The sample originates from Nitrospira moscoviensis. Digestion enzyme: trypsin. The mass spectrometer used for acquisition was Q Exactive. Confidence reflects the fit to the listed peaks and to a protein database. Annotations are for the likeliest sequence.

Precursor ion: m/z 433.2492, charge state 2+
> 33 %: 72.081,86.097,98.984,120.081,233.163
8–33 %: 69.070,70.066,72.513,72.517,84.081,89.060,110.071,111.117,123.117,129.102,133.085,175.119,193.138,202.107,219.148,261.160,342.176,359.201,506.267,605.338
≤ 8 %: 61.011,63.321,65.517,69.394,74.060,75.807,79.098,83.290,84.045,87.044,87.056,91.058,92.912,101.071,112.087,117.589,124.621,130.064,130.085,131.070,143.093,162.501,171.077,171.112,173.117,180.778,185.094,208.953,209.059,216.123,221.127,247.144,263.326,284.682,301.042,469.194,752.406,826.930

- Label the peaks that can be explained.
  175.119 = y1 +R; 359.201 = y3 +PS; 506.267 = y4 +F; 605.338 = y5 +V; 752.406 = y6 +F; 261.160 = b2 +LF; 342.176 = y3-NH3; 233.163 = a2; 219.148 = int(FV-CO); 247.144 = int(FV); 70.066 = P immonium; 72.081 = V immonium; 86.097 = L/I immonium; 112.087 = R-NH3 immonium; 120.081 = F immonium

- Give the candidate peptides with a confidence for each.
    LFVFPSR: firm